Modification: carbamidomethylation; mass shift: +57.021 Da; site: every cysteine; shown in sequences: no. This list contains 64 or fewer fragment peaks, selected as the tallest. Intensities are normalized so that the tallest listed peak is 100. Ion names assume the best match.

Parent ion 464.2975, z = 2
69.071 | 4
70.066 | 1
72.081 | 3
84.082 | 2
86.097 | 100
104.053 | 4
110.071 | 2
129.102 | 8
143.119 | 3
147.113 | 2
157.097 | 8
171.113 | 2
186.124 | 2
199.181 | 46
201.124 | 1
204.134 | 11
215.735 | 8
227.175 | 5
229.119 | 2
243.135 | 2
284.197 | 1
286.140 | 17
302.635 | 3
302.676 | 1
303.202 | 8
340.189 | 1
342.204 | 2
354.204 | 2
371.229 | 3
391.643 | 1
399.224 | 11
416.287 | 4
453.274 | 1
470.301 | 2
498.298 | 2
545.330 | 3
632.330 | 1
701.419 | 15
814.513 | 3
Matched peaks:
y1 +K: 147.113
y2 +G: 204.134
y3 +V: 303.202
y4 +L: 416.287
y5 +E: 545.330
y7 +GV: 701.419
b2 +II: 227.175
b3 +G: 284.197
y1-H2O: 129.102
y2-H2O: 186.124
a2: 199.181
int. IG-CO: 143.119
int. GV: 157.097
int. IG: 171.113
int. VE-CO: 201.124
int. VE: 229.119
int. EL: 243.135
int. GVE: 286.140
int. VEL: 342.204
int. IGVE: 399.224
immonium V: 72.081
immonium K-NH3: 84.082
immonium L/I: 86.097
Possible peptides: {"IIGVELVGK": "99%"}
PTMs: none
Molecular formula: C43H78N10O12
Mass error: +0.4 ppm
Cleavages seen: 7 of 8
Species: Echinococcus multilocularis
Order taken from the database: none

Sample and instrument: Sample species: Echinococcus multilocularis. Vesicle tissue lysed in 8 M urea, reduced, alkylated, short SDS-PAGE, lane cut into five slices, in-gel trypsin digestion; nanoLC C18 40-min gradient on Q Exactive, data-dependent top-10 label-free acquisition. The digesting enzyme was trypsin. Ions fragmented via HCD.